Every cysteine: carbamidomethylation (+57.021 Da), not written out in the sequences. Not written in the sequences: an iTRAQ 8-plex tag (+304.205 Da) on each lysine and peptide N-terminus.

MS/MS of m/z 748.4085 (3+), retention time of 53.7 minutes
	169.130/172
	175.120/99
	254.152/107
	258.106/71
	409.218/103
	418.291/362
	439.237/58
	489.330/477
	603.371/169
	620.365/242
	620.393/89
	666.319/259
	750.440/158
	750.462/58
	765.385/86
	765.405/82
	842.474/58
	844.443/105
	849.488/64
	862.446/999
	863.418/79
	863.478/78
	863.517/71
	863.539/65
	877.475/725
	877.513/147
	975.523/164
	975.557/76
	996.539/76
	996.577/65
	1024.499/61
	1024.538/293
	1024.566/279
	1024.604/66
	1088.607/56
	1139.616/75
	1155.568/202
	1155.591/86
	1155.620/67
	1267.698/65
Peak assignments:
* 175.120 = y(1)+
* 258.106 = internal QE
* 409.218 = y(3)+
* 418.291 = b(1)+
* 489.330 = b(2)+
* 620.365 = b(3)+
* 666.319 = y(6)+
* 765.385 = y(7)+
* 844.443 = y(8)-H2O+
* 862.446 = y(8)+
* 877.475 = b(5)+
* 975.523 = y(9)+
* 1024.538 = b(6)+
* 1088.607 = y(10)+
* 1155.591 = b(7)+
Possible peptides:
1. LAMQEFMILPVGAESFR (90%)
Mods: only the fixed ones
Molecular formula: C95[13C]7H163N24[15N]O27S2
Calculated mass: 2242.1797 Da
Mass error: +10.7 ppm
Bonds covered: 12 of 16
Source protein: phosphopyruvate hydratase (ENO2, A0ABI7YLD6)
Residues: 196-212
Species: Felis catus
Order not fixed by the main ion series: Q4-E5, G12-E14, S15-F16

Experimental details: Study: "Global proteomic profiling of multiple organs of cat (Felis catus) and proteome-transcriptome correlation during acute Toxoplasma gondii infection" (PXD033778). This one is from Felis catus. Experimental condition: time: 7 days post-infection. Proteins were proteolysed with trypsin. Run on TripleTOF 5600.